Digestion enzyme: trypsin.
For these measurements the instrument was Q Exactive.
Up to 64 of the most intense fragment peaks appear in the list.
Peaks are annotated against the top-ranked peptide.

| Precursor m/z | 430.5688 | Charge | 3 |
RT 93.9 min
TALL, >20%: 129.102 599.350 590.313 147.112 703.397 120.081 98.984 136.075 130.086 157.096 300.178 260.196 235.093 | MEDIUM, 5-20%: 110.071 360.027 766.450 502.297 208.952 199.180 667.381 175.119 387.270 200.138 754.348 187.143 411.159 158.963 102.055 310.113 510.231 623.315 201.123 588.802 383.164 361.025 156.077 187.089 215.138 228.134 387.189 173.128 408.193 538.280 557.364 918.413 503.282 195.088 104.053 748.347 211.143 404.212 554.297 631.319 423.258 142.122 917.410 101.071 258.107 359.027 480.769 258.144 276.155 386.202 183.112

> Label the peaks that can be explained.
104.05	imm(M)
110.07	imm(H)
129.10	y1-H2O
130.09	y1-NH3
136.08	imm(Y)
147.11	y1
187.14	a2
215.14	b2
260.20	y2
310.11	internal-DGH
387.19	b4
408.19	internal-LMY
411.16	internal-TDGH
423.26	y3
480.77	y8 2+
538.28	y9 2+
554.30	y4
588.80	y10 2+
623.32	b6
667.38	y5
766.45	y6

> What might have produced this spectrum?
1. ITDGHVLMYIK	confident